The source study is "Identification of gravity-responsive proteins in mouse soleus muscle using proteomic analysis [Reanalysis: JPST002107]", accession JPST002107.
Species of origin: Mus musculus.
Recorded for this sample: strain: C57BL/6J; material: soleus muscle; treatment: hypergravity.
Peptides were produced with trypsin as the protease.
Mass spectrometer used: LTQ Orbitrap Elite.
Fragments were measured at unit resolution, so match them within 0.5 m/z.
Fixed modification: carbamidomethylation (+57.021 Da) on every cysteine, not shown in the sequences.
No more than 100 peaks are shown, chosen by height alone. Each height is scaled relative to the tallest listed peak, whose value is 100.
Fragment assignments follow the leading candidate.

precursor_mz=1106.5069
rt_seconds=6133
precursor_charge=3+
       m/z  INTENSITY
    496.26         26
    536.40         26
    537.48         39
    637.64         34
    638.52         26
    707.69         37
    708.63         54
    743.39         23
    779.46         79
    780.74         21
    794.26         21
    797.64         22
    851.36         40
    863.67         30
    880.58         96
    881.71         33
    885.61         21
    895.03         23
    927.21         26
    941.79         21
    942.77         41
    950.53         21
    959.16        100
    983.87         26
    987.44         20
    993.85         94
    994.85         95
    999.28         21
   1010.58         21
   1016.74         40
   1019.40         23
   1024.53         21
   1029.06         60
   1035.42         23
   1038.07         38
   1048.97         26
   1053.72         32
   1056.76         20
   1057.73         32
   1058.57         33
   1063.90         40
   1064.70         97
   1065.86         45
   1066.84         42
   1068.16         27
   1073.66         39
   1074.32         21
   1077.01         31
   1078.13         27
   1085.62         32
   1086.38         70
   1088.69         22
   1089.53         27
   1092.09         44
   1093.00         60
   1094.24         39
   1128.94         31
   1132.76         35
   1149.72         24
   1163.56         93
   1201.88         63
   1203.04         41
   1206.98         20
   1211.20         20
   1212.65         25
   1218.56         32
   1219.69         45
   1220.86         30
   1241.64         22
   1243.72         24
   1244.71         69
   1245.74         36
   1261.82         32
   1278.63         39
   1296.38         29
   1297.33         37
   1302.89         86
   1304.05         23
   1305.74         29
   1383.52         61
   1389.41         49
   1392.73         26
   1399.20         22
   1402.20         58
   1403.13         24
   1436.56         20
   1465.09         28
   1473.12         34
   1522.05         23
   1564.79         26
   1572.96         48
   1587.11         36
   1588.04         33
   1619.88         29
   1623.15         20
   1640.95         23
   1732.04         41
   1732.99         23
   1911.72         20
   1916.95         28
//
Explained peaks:
536.40: y4
637.64: y5
708.63: y6
779.46: y7
794.26: y15^2+
863.67: y8-17
880.58: y8
881.71: y8 13C
959.16: b18^2+
987.44: y19^2+
993.85: y9
1064.70: y10
1065.86: y10 13C
1086.38: y21^2+
1201.88: y11
1203.04: y11 13C
1219.69: b23^2+
1244.71: b11
1245.74: b11 13C
1302.89: y12
1304.05: y12 13C
1305.74: b25^2+
1389.41: y27^2+
1402.20: y13
1403.13: y13 13C
1473.12: y14
1587.11: y15
1588.04: y15 13C
1732.04: b16
1732.99: b16 13C
1916.95: b18
Putative peptide: M(+15.99)ETYCNSGSTD(-18.01)TSSVINAVTHALTAATPYTR (very weak); alternatively M(+15.99)ETYCNSGSTDT(-18.01)SSVINAVTHALTAATPYTR (very weak); alternatively M(+15.99)ETYCNS(-18.01)GSTDTSSVINAVTHALTAATPYTR (very weak); alternatively M(+15.99)ETYCNSGST(-18.01)DTSSVINAVTHALTAATPYTR (very weak)
Precursor neutral mass: 3316.499 Da